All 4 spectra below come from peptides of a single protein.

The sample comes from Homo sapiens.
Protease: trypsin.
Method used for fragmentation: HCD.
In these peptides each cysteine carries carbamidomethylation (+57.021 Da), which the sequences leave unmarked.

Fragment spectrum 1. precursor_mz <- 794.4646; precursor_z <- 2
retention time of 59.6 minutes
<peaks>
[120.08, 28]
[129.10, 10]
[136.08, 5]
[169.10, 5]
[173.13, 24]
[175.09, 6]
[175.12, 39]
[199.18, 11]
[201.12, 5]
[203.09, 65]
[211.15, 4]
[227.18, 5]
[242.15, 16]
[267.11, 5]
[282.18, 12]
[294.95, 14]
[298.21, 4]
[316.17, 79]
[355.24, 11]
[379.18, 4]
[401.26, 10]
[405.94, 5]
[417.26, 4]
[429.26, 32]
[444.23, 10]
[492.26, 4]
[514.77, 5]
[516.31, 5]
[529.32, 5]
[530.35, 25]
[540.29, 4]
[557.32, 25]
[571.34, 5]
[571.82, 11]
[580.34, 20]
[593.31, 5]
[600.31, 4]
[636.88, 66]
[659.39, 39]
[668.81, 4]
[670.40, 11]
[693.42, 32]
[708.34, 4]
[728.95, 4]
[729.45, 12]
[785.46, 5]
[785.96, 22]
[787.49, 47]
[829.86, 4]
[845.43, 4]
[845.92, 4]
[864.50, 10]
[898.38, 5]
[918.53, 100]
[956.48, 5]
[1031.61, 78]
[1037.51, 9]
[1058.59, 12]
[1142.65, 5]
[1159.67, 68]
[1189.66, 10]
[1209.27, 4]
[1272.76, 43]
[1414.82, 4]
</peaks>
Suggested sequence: MAILQIMKELNKR (secure)
Marked peaks:
175.09 → a2
175.12 → y1
199.18 → internal-IL-CO
203.09 → b2
227.18 → internal-IL
242.15 → internal-LQ
298.21 → internal-AIL
316.17 → b3
355.24 → internal-ILQ
401.26 → a4
417.26 → y3
429.26 → b4
516.31 → y8(2+)
529.32 → a5
530.35 → y4
540.29 → b5-NH3
557.32 → b5
571.34 → y9-H2O(2+)
571.82 → y9-NH3(2+)
580.34 → y9(2+)
636.88 → y10(2+)
659.39 → y5
670.40 → b6
693.42 → y11(2+)
728.95 → y12(2+)
785.46 → precursor-H2O(2+)
787.49 → y6
918.53 → y7
1031.61 → y8
1058.59 → b9
1142.65 → y9-NH3
1159.67 → y9
1272.76 → y10

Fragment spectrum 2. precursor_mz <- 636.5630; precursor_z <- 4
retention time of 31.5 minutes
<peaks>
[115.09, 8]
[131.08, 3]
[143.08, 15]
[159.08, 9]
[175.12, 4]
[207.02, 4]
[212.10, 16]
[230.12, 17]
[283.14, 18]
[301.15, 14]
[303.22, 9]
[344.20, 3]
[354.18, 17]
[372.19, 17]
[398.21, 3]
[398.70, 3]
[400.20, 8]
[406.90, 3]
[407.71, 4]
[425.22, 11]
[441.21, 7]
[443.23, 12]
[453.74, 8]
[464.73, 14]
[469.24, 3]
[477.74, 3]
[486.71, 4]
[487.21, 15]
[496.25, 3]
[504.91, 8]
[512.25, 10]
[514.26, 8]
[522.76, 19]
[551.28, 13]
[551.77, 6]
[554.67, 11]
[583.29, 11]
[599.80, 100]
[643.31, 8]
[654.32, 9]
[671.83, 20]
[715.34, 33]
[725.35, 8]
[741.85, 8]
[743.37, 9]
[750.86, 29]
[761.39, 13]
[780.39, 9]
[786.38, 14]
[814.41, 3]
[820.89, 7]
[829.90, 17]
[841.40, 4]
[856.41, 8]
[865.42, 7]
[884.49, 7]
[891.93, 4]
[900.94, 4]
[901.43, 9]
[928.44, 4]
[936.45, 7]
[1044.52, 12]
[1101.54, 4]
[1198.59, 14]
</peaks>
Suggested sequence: AASAAAASAAAASAASGSPGPGEGSAGGEKR (secure)
Marked peaks:
115.09 → a2
131.08 → internal-AS-CO
143.08 → b2
159.08 → internal-AS
175.12 → y1
212.10 → b3-H2O
230.12 → b3
283.14 → b4-H2O
301.15 → b4
303.22 → y2
344.20 → a5
354.18 → b5-H2O
372.19 → b5
400.20 → y13(3+)
425.22 → b6-H2O
443.23 → b6
496.25 → b7-H2O
514.26 → b7
522.76 → y11(2+)
551.28 → y12(2+)
583.29 → b8-H2O
599.80 → y13(2+)
643.31 → y14(2+)
654.32 → b9-H2O
671.83 → y15(2+)
715.34 → y16(2+)
741.85 → y17-H2O(2+)
743.37 → b10
750.86 → y17(2+)
761.39 → y8
786.38 → y18(2+)
814.41 → b11
820.89 → y19-H2O(2+)
829.90 → y19(2+)
856.41 → y20-H2O(2+)
865.42 → y20(2+)
891.93 → y21-H2O(2+)
900.94 → y21(2+)
936.45 → y22(2+)
1044.52 → y11
1101.54 → y12
1198.59 → y13

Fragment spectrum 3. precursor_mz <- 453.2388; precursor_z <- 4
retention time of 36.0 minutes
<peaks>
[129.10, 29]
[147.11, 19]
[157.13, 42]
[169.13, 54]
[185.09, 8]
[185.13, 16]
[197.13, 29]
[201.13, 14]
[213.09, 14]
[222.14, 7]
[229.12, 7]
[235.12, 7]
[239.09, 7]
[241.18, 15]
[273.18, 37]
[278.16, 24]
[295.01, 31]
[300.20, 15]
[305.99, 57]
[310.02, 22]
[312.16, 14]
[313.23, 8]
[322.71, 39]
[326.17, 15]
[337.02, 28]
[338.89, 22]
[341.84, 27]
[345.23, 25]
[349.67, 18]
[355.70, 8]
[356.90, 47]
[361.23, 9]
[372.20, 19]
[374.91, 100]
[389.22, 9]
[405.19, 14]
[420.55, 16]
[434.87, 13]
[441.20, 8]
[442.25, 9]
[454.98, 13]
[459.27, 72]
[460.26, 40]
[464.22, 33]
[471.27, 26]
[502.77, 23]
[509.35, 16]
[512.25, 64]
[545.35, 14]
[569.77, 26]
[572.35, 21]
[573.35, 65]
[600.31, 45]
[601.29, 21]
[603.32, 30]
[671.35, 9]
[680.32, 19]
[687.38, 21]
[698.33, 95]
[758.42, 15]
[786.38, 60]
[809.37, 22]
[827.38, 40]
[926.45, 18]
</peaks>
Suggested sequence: ALKM(ox)IVDPVEPHGEMK (secure)
Marked peaks:
129.10 → y1-H2O
147.11 → y1
157.13 → a2
185.13 → b2
278.16 → y2
312.16 → internal-VDP
313.23 → b3
326.17 → internal-PVE
341.84 → y9(3+)
349.67 → y6(2+)
405.19 → y7-H2O(2+)
441.20 → internal-DPVE
442.25 → b4-H2O
460.26 → b4
464.22 → y4
509.35 → b5-CH4SO
512.25 → y9(2+)
545.35 → a5
569.77 → y10(2+)
573.35 → b5
680.32 → y6-H2O
698.33 → y6
809.37 → y7-H2O
827.38 → y7
926.45 → y8

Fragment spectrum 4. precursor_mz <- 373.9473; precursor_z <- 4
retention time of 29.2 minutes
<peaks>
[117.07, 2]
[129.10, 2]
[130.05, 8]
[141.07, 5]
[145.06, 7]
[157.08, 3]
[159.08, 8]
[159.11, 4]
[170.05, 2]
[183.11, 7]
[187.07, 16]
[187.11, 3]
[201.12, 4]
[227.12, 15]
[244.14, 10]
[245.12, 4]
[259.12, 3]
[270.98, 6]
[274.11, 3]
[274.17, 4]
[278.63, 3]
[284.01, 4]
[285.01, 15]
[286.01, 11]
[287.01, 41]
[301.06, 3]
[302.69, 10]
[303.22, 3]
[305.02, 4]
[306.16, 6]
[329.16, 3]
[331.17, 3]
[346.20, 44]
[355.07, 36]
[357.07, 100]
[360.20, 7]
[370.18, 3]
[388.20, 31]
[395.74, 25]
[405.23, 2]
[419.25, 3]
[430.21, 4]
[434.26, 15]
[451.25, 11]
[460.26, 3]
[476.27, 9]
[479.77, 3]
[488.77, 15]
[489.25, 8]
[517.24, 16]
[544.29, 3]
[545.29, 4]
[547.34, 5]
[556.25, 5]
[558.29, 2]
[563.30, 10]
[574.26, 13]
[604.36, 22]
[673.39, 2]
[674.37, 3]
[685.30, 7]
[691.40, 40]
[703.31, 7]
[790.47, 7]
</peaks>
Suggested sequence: SRSGEGEVSGLMRK (secure)
Marked peaks:
117.07 → internal-SG-CO
129.10 → y1-H2O
145.06 → internal-SG
157.08 → b3-H2O(2+)
159.08 → internal-GE-CO
159.11 → internal-VS-CO
187.07 → internal-GE
187.11 → internal-VS
227.12 → b2-NH3
244.14 → b2
259.12 → b5(2+)
274.11 → internal-SGE
274.17 → y4(2+)
278.63 → b6-H2O(2+)
302.69 → y5(2+)
303.22 → y2
331.17 → b3
346.20 → y6(2+)
360.20 → a4
370.18 → b4-H2O
388.20 → b4
395.74 → y7(2+)
430.21 → internal-RSGE
434.26 → y3
451.25 → y8-H2O(2+)
460.26 → y8(2+)
479.77 → y9-H2O(2+)
488.77 → y9(2+)
517.24 → b5
544.29 → y10-H2O(2+)
547.34 → y4
556.25 → b6-H2O
574.26 → b6
604.36 → y5
673.39 → y6-H2O
674.37 → y6-NH3
685.30 → b7-H2O
691.40 → y6
703.31 → b7
790.47 → y7

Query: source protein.
Transcription intermediary factor 1-beta (TRIM28, Q13263).

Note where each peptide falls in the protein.
AASAAAASAAAASAASGSPGPGEGSAGGEKR (2-32), MAILQIMKELNKR (297-309), ALKMIVDPVEPHGEMK (375-390), SRSGEGEVSGLMRK (471-484).

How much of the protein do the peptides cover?
That is 74 of 835 residues, so 9%.